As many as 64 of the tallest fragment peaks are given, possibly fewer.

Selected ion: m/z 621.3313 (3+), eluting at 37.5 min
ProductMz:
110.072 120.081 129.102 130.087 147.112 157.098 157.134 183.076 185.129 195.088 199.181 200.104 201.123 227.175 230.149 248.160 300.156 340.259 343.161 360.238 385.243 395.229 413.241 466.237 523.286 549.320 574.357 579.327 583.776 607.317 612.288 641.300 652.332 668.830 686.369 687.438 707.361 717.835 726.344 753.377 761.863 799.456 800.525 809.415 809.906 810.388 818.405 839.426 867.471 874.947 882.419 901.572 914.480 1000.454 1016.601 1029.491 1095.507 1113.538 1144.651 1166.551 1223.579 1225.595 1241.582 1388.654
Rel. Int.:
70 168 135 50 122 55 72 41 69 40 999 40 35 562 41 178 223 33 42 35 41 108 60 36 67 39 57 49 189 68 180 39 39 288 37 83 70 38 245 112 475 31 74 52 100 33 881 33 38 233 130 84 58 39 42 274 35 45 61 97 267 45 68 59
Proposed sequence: ILLADIGHFETEQFTK (99%)
Modifications: none | Elemental formula: C86H132N20O26 | Theoretical neutral mass: 1860.9622 Da | Error: +5.3 ppm | Protein match: GTP cyclohydrolase 1 type 2 homolog (Celly_0592, F0RAN4) | Observed mass: 1860.972 Da
Assignments: 110.072 (imm H) | 120.081 (imm F) | 129.102 (y(1)-H2O) | 130.087 (y(1)-NH3) | 147.112 (y(1)) | 157.134 (int(LA-CO)) | 185.129 (int(LA)) | 195.088 (int(GH)) | 199.181 (a(2)) | 227.175 (b(2)) | 230.149 (y(2)-H2O) | 248.160 (y(2)) | 300.156 (int(LAD)) | 340.259 (b(3)) | 395.229 (y(3)) | 413.241 (int(LLAD)) | 523.286 (y(4)) | 583.776 (y(9)++) | 612.288 (y(10)++) | 652.332 (y(5)) | 668.830 (y(11)++) | 717.835 (y(12)-NH3++) | 726.344 (y(12)++) | 753.377 (y(6)) | 761.863 (y(13)++) | 818.405 (y(14)++) | 874.947 (y(15)++) | 882.419 (y(7)) | 1029.491 (y(8)) | 1166.551 (y(9)) | 1223.579 (y(10))

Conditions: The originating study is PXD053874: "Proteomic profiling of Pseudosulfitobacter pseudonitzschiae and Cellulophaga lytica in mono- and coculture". The study covers Cellulophaga lytica and Pseudosulfitobacter pseudonitzschiae. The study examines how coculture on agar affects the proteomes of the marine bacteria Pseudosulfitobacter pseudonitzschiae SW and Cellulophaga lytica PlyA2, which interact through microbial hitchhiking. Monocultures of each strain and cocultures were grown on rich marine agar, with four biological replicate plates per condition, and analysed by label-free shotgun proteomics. Recorded for this sample: material: cells from agar colonies; medium: RMAR agar (1.2% agar). Digestion enzyme: trypsin. Data were collected with HCD fragmentation on Orbitrap Exploris 480.